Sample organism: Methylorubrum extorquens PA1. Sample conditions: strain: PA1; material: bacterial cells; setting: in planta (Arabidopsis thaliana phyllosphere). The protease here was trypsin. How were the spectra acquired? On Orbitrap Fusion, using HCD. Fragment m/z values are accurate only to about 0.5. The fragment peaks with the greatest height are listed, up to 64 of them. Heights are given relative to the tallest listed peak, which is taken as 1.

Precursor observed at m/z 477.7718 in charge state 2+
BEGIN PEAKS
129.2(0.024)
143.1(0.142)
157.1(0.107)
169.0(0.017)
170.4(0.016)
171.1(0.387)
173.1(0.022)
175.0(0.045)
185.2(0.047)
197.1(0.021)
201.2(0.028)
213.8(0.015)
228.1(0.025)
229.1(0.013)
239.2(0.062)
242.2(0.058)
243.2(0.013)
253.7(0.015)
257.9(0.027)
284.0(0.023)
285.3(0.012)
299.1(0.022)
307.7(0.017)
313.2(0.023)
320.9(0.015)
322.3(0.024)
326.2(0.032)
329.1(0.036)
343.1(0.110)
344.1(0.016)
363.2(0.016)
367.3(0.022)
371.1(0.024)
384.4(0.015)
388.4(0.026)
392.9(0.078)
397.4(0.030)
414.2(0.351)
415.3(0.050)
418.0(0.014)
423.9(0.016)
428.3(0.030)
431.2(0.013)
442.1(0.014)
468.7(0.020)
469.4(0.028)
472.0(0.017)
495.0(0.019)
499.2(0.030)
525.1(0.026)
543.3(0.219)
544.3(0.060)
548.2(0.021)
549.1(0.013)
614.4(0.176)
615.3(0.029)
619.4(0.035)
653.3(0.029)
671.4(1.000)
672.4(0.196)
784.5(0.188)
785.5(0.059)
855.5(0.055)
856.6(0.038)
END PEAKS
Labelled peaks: y1 at 175.0, y3 at 343.1, y4 at 414.2, y5 at 543.3, y6 at 614.4, y7 at 671.4, y8 at 784.5, y9 at 855.5, y9++ at 428.3, b2 at 171.1, y1-H2O at 157.1, y2-H2O at 228.1, y3-NH3 at 326.2, y7-H2O at 653.3, a2 at 143.1, a4 at 313.2, y4 isotope at 415.3, y5 isotope at 544.3, y6 isotope at 615.3, y7 isotope at 672.4, y8 isotope at 785.5, y9 isotope at 856.6
Likeliest peptide: VAIGAEAPAR 0.99
PTMs: none
Calculated mass: 953.5294 Da
Precursor error: -0.4 ppm
Matched intensity: 77%
Cleavages seen: 8 of 9
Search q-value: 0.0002
From protein: Alpha-2-macroglobulin family protein (KEC54_08140, A0AAX3WL24)
Protein positions: 844-853
Organism: Methylorubrum extorquens
Order not shown by the fragments: P8-A9